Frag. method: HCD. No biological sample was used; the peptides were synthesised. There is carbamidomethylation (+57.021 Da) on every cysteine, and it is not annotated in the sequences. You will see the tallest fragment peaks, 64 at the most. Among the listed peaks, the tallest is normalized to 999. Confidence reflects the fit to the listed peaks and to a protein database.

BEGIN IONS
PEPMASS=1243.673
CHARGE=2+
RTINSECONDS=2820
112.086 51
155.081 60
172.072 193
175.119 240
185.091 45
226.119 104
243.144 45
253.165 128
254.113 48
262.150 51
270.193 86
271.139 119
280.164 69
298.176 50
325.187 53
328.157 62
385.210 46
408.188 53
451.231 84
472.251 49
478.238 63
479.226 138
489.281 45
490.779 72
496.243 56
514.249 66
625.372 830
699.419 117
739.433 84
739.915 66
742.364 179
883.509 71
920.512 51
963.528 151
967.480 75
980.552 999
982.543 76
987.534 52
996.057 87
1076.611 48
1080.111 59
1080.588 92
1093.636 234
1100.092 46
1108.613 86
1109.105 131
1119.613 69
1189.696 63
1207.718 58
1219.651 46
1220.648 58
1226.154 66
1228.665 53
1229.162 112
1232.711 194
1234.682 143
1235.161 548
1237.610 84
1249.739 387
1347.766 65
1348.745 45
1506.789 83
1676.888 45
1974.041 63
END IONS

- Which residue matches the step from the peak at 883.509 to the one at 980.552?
  That is a gap of 97.043, so it matches proline (P) (residue mass 97.053).

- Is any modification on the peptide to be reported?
  No reportable modification.

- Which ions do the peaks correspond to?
  y(1)	175.12
y(2)	262.15
y(4)	489.28
y(6)	699.42
y(8)	883.51
y(9)	980.55
y(11)	1249.74
y(13)²⁺	739.43
y(18)²⁺	996.06
y(20)²⁺	1080.11
y(21)²⁺	1108.61
b(2)	172.07
b(3)	271.14
b(4)	328.16
b(6)	496.24
b(13)	1237.61
b(15)	1506.79
y(4)-NH3	472.25
y(9)-NH3	963.53
y(10)-NH3	1119.61
y(11)-NH3	1232.71
y(15)-NH3	1676.89
y(18)-NH3	1974.04
y(18)-NH3²⁺	987.53
y(21)-NH3²⁺	1100.09
b(3)-NH3	254.11
b(5)-NH3	408.19
b(6)-H2O	478.24
b(6)-NH3	479.23
a(3)	243.14
precursor-H2O²⁺	1234.68
precursor-NH3²⁺	1235.16
internal GP	155.08
internal PS	185.09
internal GPA	226.12
internal LR	270.19
internal PSL-H2O	280.16
internal PSL	298.18
internal PIN	325.19
internal PSLS	385.21
internal PSLSE	514.25
Imm-R-NH3	112.09
y(21)²⁺ iso1	1109.11

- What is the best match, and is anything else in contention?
  NGVGPAPSLSELDLRPPSPINLSR
Probability correct: 0.99

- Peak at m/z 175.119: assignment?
  At m/z 175.119 the ion is y(1), which denotes the last residue (R), charge 1+.

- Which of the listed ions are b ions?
  b2, b3, b4, b6, b13 and b15.

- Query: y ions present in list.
  y1, y2, y4, y6, y8, y9, y11, y13, y18, y20 and y21.

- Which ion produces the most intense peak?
  The annotation at m/z 980.552 is y(9), which stands for the last 9 residues (PPSPINLSR), charge 1+.